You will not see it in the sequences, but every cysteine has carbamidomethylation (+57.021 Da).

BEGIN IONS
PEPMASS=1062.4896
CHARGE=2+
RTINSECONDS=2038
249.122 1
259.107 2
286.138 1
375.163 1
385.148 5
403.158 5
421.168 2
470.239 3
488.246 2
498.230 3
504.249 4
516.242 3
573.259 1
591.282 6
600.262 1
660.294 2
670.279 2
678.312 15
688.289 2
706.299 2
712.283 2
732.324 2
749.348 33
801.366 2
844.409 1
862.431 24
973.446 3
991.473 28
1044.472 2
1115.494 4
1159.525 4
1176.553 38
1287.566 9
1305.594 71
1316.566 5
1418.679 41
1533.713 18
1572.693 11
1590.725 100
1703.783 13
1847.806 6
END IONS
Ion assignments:
1590.725 → y16+
1305.594 → y13+
1418.679 → y14+
1176.553 → y12+
749.348 → y8+
991.473 → y10+
862.431 → y9+
678.312 → y7+
403.158 → b4-H2O+
1159.525 → y12-NH3+
1115.494 → b11-H2O+
504.249 → y5+
516.242 → b5-H2O+
706.299 → b7+
688.289 → b7-H2O+
801.366 → b8-H2O+
421.168 → b4+
732.324 → y8-NH3+
259.107 → b2-H2O+
573.259 → b6-H2O+
249.122 → a2+
286.138 → int. IGD
Leading candidate: EFGSIGDIENAEIASSGGQSR (confidence 0.99)
Modifications: none | Elemental formula: C87H138N26O36 | Calculated monoisotopic mass: 2122.9767 Da | Precursor mass error: -5.7 ppm | Cleavages seen: 10 of 20 | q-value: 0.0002 | From protein: RRM domain-containing protein (PPAR00522_LOCUS3053, A0A7S0YB34) | Protein positions: 128-148 | Neutral mass: 2122.965 Da

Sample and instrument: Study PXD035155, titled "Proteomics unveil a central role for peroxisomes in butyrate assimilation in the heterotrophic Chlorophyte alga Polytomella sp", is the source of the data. The biological source of the sample is Polytomella sp. SAG 198.80. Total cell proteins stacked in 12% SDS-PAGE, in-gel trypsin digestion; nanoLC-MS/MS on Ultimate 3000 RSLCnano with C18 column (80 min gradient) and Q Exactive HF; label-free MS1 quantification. The sample: strain: SAG 198.80; material: cells; medium: HAP medium with acetate (1 gC/L); time: exponential growth phase. Proteins were proteolysed with trypsin. Tandem mass spectra were obtained on Q Exactive HF.